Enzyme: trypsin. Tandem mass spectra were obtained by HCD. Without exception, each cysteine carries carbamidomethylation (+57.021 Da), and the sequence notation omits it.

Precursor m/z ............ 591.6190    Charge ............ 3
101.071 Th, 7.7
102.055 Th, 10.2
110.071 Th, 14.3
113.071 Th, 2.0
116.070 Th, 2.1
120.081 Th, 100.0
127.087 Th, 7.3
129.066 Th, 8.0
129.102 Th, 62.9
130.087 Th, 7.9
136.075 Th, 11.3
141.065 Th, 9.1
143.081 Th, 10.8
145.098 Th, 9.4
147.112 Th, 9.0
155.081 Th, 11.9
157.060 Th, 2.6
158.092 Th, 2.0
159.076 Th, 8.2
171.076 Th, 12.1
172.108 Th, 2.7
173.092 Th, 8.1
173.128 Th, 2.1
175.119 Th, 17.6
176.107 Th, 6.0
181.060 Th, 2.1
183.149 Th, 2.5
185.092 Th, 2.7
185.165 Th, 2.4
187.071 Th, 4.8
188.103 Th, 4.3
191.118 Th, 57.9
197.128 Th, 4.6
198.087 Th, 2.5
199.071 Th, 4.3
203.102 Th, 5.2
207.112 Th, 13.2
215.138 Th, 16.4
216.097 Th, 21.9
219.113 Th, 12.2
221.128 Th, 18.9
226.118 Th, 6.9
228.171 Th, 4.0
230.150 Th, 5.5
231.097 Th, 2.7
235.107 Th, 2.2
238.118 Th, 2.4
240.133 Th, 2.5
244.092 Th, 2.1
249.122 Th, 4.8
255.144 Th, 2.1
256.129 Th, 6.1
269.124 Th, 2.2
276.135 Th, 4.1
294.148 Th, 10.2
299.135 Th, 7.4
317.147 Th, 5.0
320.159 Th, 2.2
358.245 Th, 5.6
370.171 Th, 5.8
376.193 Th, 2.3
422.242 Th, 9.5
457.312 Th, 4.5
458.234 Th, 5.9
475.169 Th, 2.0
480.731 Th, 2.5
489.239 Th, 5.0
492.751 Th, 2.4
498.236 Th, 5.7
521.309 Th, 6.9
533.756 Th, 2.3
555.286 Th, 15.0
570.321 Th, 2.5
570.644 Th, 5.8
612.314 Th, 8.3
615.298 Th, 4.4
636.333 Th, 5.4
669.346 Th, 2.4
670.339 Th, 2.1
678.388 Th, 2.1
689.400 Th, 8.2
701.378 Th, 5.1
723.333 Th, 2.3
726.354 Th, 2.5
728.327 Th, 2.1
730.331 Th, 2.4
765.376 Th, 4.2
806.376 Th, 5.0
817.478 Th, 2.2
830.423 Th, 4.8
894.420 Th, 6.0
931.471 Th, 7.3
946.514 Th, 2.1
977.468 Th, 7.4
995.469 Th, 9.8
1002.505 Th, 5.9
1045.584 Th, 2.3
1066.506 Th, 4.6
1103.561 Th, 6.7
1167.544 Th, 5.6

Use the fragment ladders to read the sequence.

In neutral form, the 3+ precursor at m/z 591.6190 has a mass of 1771.835 Da.

y ions in order from the C-terminus, measured from water plus a proton (19.018):
y1 147.112: +128.094 = K
y2 294.148: +147.036 = M(+15.99)
y3 422.242: +128.094 = K
y4 521.309: +99.067 = V
y5 636.333: +115.024 = D
y6 765.376: +129.043 = E
y7 894.420: +129.044 = E
y8 995.469: +101.049 = T
y9 1066.506: +71.037 = A
y10 1167.544: +101.038 = T
From the final y ion to the full peptide (MH+): 605.30 = a gap (residues unknown)

Series: b; read from: N-terminus; start: a proton (1.007):
b2 219.113: +218.106 = a gap consistent with A + F
b3 320.159: +101.046 = T

Between the cleavages of b 320.159 and y 1167.544, by the precursor mass: 286.15 = a gap (residues unknown)

Result: (218.106 Da)T(286.15 Da)TATEEDVKM[Oxidation]K, incomplete where a mass is shown.

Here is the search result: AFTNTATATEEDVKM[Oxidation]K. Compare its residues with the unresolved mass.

AF weighs 218.106, for the gap of 218.106.
NTA weighs 286.128, for the gap of 286.15.
Calculated mass 1771.830 Da; observed 1771.835 Da.

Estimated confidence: very strong
What each peak is: 120.081: F immonium | 129.102: y1-H2O | 191.118: a2 | 219.113: b2 | 294.148: y2 | 102.055: E immonium | 995.469: y8 | 422.242: y3 | 147.112: y1 | 130.087: y1-NH3 | 299.135: internal TNT-H2O | 977.468: y8-H2O | 931.471: y8-CH4SO | 521.309: y4 | 1103.561: y10-CH4SO | 894.420: y7 | 1002.505: y9-CH4SO | 498.236: y8^2+ | 358.245: y3-CH4SO | 1167.544: y10 | 230.150: y2-CH4SO | 636.333: y5 | 701.378: y6-CH4SO | 317.147: internal TNT | 830.423: y7-CH4SO | 1066.506: y9 | 457.312: y4-CH4SO | 765.376: y6 | 276.135: y2-H2O | 533.756: y9^2+ | 320.159: b3